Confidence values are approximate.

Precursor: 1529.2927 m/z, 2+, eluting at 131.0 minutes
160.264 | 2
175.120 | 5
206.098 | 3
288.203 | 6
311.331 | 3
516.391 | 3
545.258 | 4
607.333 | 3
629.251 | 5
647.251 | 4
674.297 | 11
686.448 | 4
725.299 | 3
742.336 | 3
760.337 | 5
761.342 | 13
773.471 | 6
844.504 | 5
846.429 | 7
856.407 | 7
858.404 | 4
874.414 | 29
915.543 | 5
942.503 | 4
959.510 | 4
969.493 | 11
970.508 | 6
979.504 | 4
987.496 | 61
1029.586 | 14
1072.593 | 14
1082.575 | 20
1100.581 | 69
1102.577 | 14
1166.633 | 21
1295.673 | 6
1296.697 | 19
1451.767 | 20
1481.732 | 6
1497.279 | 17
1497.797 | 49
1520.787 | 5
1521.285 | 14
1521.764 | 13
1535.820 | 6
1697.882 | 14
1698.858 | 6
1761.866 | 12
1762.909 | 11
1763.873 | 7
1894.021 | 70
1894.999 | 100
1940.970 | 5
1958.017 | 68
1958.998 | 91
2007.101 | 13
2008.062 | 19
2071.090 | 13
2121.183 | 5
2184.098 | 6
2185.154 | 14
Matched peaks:
y1 +R: 175.120
y2 +L: 288.203
y5 +WLV: 686.448
y6 +S: 773.471
y7 +A: 844.504
y8 +A: 915.543
y9 +N: 1029.586
y10 +H: 1166.633
y11 +E: 1295.673
y13 +GV: 1451.767
y15 +YM(ox): 1761.866
y17 +PV: 1958.017
y17^2: 979.504
y18 +L: 2071.090
b5: 545.258
b6 +E: 674.297
b7 +S: 761.342
b8 +L: 874.414
b9 +L: 987.496
b10 +L: 1100.581
b12 +PV: 1296.697
b16: 1762.909
y15-CH4SO: 1697.882
y17-NH3: 1940.970
y17-H2O^2: 970.508
b8-H2O: 856.407
b9-H2O: 969.493
b10-H2O: 1082.575
a9: 959.510
a10: 1072.593
precursor-NH3^2: 1520.787
precursor-NH3^2 isotope: 1521.285
Putative peptide: VKDDSESLLLPVYM(ox)GVEHNAASWLVLR (prob. 0.99)
Mods: oxidation on M14; Matched intensity: 51%; Cleavages seen: 17 of 26; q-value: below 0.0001; Taxon: Bdellovibrio bacteriovorus; Order taken from the database: V1-S5, P11-V12, Y13-M14, G15-V16, W23-V25

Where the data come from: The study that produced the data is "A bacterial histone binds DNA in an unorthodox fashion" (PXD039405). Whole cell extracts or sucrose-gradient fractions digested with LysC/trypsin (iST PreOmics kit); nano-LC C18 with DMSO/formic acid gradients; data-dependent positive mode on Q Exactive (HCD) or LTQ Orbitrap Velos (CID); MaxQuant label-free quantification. Conditions of this sample: organism: Bdellovibrio bacteriovorus; material: cells; extract: whole cell extract; method: Q Exactive, HCD, 120 min gradient. The peptides result from digestion with trypsin. Spectra were acquired by HCD fragmentation.